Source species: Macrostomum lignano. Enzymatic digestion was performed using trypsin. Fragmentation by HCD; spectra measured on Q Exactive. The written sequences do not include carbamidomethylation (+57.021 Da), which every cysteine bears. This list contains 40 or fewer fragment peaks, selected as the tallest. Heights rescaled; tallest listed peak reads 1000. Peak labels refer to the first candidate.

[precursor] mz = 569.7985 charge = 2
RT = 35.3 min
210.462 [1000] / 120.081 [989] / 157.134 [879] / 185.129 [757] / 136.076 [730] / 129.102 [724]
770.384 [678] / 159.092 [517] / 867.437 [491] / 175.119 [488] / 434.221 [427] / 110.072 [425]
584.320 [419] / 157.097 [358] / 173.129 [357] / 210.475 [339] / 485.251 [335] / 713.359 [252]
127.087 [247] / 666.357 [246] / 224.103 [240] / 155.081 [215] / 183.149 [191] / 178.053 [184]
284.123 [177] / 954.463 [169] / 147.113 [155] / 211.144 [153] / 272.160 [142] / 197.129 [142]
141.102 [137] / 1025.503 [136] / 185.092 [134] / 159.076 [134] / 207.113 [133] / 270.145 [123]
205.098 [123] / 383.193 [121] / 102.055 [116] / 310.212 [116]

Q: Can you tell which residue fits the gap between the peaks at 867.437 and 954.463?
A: With a residue mass of 87.032, serine (S) matches the gap of 87.026.

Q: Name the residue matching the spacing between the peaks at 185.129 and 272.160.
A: The residue mass of serine (S) is 87.032, which matches the gap of 87.031.

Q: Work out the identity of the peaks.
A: 175.119 = y1, 485.251 = y3, 584.320 = y4, 713.359 = y5, 770.384 = y6, 867.437 = y7, 434.221 = y7++, 954.463 = y8, 1025.503 = y9, 185.129 = b2, 272.160 = b3, 157.134 = a2, 127.087 = int PG-CO, 155.081 = int PG, 157.097 = int SP-CO, 159.076 = int AS, 185.092 = int SP, 284.123 = int PGE, 383.193 = int PGEV, 102.055 = Imm-E, 120.081 = Imm-F, 136.076 = Imm-Y

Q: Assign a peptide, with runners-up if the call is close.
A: LASPGEVFYR (99%)